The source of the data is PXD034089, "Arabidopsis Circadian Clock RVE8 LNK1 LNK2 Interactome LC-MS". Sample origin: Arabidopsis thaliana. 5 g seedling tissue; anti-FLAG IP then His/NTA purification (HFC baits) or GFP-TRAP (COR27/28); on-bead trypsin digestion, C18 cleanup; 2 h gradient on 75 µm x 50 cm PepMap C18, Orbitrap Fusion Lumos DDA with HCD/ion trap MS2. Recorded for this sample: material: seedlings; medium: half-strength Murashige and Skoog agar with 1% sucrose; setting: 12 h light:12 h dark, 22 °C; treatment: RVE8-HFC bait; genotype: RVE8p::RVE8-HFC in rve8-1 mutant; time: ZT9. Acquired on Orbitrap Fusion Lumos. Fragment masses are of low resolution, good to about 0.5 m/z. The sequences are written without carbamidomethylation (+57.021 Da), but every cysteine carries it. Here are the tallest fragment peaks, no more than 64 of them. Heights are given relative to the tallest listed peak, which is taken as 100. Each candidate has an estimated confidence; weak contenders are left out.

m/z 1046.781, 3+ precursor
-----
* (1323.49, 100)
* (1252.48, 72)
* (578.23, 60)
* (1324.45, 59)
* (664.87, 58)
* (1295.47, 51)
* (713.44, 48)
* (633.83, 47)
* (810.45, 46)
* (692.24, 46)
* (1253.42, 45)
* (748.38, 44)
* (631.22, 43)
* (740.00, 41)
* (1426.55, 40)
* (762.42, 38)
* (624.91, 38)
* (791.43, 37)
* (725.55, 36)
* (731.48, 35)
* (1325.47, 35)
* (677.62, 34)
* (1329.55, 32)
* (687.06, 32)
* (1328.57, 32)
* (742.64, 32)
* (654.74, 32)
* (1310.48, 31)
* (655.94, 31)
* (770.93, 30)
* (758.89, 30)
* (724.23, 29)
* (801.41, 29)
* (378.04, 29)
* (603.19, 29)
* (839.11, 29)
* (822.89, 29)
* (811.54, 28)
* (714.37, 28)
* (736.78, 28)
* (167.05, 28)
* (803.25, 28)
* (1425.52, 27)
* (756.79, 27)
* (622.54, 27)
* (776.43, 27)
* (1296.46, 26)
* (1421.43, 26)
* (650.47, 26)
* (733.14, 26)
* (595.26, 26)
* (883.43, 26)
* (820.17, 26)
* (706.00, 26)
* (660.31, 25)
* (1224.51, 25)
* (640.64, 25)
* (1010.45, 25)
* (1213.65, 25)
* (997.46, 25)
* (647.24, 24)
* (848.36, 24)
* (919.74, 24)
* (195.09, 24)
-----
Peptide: unidentified
Measured neutral mass: 3137.321 Da